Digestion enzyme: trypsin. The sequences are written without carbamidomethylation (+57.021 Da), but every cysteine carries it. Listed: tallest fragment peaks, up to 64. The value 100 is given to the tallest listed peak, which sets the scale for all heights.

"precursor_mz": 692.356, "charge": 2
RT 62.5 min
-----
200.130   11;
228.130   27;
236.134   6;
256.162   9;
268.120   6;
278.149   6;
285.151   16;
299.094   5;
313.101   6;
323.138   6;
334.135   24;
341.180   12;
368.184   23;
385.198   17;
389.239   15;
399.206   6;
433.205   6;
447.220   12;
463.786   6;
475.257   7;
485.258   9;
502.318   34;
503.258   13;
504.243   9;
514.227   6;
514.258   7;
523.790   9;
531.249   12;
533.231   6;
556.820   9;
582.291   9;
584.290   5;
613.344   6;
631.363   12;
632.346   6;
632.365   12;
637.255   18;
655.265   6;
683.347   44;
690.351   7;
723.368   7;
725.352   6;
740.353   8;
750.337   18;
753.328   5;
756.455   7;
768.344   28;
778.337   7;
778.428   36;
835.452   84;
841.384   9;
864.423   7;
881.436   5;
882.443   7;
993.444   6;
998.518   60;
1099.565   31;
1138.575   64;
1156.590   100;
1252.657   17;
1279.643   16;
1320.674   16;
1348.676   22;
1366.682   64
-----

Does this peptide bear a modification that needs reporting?
No, there is none to report.

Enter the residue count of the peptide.
12 residues in total.

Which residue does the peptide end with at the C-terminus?
The residue is lysine (K).

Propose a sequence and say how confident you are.
NIGTYGFELLEK
Chance of being right: 99%

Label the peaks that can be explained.
285.151 b3 | 389.239 y3 | 447.220 int(GFEL) | 485.258 int(ELLE) | 502.318 y4 | 531.249 b5-H2O | 613.344 y5-H2O | 631.363 y5 | 683.347 precursor-H2O^2 | 778.428 y6 | 835.452 y7 | 998.518 y8 | 1099.565 y9 | 1138.575 y10-H2O | 1156.590 y10 | 1252.657 y11-NH3

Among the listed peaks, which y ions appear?
y3, y4, y5, y6, y7, y8, y9 and y10.

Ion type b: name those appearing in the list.
b3.

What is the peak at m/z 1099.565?
Ion: y9. m/z: 1099.565. Corresponds to the last 9 residues (TYGFELLEK), charge 1+.